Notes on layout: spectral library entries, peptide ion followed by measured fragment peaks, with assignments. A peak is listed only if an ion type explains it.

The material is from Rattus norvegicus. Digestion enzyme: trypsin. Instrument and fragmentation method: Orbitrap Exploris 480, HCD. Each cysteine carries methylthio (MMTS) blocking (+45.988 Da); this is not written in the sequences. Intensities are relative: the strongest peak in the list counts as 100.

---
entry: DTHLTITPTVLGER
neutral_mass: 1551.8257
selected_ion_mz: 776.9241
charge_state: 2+
peakList:
- [1199.700, 42, "y11"]
- [1181.693, 3, "y11-H2O"]
- [1086.616, 100, "y10"]
- [1068.608, 3, "y10-H2O"]
- [985.568, 38, "y9"]
- [872.483, 50, "y8"]
- [782.404, 6, "b7"]
- [771.436, 35, "y7"]
- [767.914, 15, "precursor-H2O^2+"]
- [764.395, 6, "b7-H2O"]
- [754.412, 2, "y7-NH3"]
- [719.407, 6, "y13^2+"]
- [710.406, 2, "y13-H2O^2+"]
- [681.357, 6, "b6"]
- [668.883, 21, "y12^2+"]
- [663.347, 14, "b6-H2O"]
- [659.878, 6, "y12-H2O^2+"]
- [653.361, 1, "a6"]
- [568.273, 21, "b5"]
- [550.262, 14, "b5-H2O"]
- [540.277, 2, "a5"]
- [474.268, 2, "y4"]
- [467.225, 32, "b4"]
- [449.215, 2, "b4-H2O"]
- [439.230, 8, "a4"]
- [361.184, 2, "y3"]
- [354.141, 62, "b3"]
- [352.198, 5, "internal THL"]
- [336.130, 14, "b3-H2O"]
- [326.146, 1, "a3"]
- [251.150, 13, "internal HL"]
- [239.114, 4, "internal TH"]
- [223.155, 6, "internal HL-CO"]
- [175.119, 6, "y1"]
- [110.071, 22, "imm(H)"]
Certainty: 99%